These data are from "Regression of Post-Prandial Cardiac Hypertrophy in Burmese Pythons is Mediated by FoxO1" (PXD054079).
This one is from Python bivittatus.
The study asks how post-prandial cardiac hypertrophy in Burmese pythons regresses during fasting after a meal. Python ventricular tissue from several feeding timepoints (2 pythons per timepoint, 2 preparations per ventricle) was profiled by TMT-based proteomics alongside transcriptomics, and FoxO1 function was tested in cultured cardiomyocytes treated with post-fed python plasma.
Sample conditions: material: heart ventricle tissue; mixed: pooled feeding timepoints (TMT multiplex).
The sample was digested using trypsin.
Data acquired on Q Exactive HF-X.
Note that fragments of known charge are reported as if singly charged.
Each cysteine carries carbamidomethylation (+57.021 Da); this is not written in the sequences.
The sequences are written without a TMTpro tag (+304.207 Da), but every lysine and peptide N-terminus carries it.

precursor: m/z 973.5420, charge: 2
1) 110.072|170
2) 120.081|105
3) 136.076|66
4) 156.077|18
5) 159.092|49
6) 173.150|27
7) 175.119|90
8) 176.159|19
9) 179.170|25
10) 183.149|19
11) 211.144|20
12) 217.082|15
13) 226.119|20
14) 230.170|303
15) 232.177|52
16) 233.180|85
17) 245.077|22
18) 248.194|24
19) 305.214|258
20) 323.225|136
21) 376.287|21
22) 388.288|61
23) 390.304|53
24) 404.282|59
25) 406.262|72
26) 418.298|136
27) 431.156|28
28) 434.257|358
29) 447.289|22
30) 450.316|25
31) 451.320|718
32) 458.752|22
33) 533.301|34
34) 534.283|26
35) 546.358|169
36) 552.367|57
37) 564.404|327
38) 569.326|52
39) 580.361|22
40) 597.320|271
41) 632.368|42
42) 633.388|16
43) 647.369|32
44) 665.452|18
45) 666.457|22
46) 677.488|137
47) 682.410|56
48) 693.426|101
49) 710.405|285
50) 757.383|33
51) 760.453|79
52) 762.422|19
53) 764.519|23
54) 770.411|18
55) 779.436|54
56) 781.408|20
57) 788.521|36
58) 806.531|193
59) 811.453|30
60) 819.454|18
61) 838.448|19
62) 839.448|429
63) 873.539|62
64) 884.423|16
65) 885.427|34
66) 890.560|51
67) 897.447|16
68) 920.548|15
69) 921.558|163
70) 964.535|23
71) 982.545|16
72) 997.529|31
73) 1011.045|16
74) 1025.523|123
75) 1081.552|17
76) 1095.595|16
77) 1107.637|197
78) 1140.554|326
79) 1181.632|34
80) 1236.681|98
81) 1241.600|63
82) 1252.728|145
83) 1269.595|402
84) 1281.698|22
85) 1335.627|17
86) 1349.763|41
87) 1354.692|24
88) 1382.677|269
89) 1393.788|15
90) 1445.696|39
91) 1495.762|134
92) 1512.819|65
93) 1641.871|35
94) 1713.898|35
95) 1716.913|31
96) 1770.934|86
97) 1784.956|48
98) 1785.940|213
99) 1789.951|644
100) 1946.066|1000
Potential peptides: {"EYLEWDEILK": "99%"}
Modifications: only the fixed ones; Formula: C79[13C]14H142N14[15N]4O26; Explained intensity: 62%; Bond coverage: 9 of 9; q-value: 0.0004; Species: Python bivittatus; Order taken from the database: none
Ion assignments: 136.076 immonium Y, 159.092 immonium W, 217.082 int(DE-CO), 245.077 int(DE), 305.214 tag ion, 406.262 a(1), 431.156 int(EWD), 434.257 b(1), 451.320 y(1), 564.404 y(2), 569.326 a(2), 597.320 b(2), 677.488 y(3), 682.410 a(3), 710.405 b(3), 788.521 y(4)-H2O, 806.531 y(4), 811.453 a(4), 839.448 b(4), 921.558 y(5), 964.535 prec-H2O 2+, 997.529 a(5), 1025.523 b(5), 1107.637 y(6), 1140.554 b(6), 1236.681 y(7), 1241.600 a(7), 1269.595 b(7), 1349.763 y(8), 1354.692 a(8), 1382.677 b(8), 1495.762 b(9), 1512.819 y(9), 1946.066 prec